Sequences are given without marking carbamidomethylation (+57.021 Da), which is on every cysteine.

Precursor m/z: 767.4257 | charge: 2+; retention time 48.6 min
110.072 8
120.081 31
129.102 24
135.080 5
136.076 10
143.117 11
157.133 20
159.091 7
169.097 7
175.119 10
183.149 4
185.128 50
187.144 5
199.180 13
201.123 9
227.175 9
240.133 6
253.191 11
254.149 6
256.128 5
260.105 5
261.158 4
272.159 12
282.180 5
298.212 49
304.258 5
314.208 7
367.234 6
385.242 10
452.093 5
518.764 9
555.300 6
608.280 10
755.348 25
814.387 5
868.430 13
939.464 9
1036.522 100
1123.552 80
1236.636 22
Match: ALLISPAIFTCATR
Match probability: 0.99
Elemental formula: C69H116N18O19S
Calculated monoisotopic mass: 1532.8385 Da
Cleavages seen: 9 of 13
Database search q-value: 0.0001
From protein: Histone arginine methyltransferase PRMT5 (TGGT1_215560, S7UQT1)
Position in protein: 350-363
Taxon: Toxoplasma gondii
Order taken from the database: A1-L2, T10-T13
Identified fragments: {"1036.522": "y9", "1123.552": "y10", "185.128": "b2", "298.212": "b3", "120.081": "imm F", "755.348": "y6", "1236.636": "y11", "157.133": "a2", "868.430": "y7", "199.180": "internal-LL-CO", "175.119": "y1", "608.280": "y5", "939.464": "y8", "201.123": "internal-IS", "227.175": "internal-LL", "518.764": "y9^2", "169.097": "internal-PA", "314.208": "internal-LIS", "282.180": "internal-PAI", "256.128": "internal-SPA", "261.158": "internal-IF"}

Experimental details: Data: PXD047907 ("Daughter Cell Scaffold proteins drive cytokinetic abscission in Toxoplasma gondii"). The sample originates from Toxoplasma gondii GT1. The sample: material: tachyzoites. Digestion: trypsin. Spectrometer: Q Exactive.